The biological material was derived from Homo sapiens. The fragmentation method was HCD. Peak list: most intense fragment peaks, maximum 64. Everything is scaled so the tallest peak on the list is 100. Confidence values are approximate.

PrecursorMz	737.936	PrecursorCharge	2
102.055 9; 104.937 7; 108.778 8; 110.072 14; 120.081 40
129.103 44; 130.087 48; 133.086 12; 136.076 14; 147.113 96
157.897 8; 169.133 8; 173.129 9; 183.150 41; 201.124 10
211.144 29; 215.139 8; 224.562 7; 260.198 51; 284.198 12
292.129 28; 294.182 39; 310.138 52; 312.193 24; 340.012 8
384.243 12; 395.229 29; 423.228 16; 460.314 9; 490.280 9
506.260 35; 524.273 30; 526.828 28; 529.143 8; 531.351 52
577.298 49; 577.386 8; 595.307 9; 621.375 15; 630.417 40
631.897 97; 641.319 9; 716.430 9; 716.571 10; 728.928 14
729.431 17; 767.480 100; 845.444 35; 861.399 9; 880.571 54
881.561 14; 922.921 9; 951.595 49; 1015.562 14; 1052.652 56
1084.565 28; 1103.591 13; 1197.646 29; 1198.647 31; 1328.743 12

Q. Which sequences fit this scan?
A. {"(-17.03)-QTPLTALHVASLIK": "99%"}

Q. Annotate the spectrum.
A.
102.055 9 [unknown]; 104.937 7 [unknown]; 108.778 8 [unknown]; 110.072 14 [imm H]; 120.081 40 [unknown]
129.103 44 [y1-H2O]; 130.087 48 [y1-NH3]; 133.086 12 [unknown]; 136.076 14 [unknown]; 147.113 96 [y1]
157.897 8 [unknown]; 169.133 8 [unknown]; 173.129 9 [internal SL-CO]; 183.150 41 [internal PL-CO]; 201.124 10 [internal SL]
211.144 29 [internal PL]; 215.139 8 [internal LT]; 224.562 7 [unknown]; 260.198 51 [y2]; 284.198 12 [unknown]
292.129 28 [b3-H2O]; 294.182 39 [internal TPL-H2O]; 310.138 52 [b3]; 312.193 24 [internal TPL]; 340.012 8 [unknown]
384.243 12 [y7++]; 395.229 29 [a4]; 423.228 16 [b4]; 460.314 9 [y4]; 490.280 9 [unknown]
506.260 35 [b5-H2O]; 524.273 30 [b5]; 526.828 28 [y10++]; 529.143 8 [unknown]; 531.351 52 [y5]
577.298 49 [b6-H2O]; 577.386 8 [unknown]; 595.307 9 [b6]; 621.375 15 [unknown]; 630.417 40 [y6]
631.897 97 [y12++]; 641.319 9 [unknown]; 716.430 9 [unknown]; 716.571 10 [unknown]; 728.928 14 [parent-H2O++]
729.431 17 [parent-NH3++]; 767.480 100 [y7]; 845.444 35 [b8]; 861.399 9 [unknown]; 880.571 54 [y8]
881.561 14 [unknown]; 922.921 9 [unknown]; 951.595 49 [y9]; 1015.562 14 [b10]; 1052.652 56 [y10]
1084.565 28 [b11-H2O]; 1103.591 13 [unknown]; 1197.646 29 [b12-H2O]; 1198.647 31 [b12-NH3]; 1328.743 12 [b13]

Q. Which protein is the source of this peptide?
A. Aldehyde dehydrogenase 1A1 (ALDH1A1, P00352), residues 197 to 210.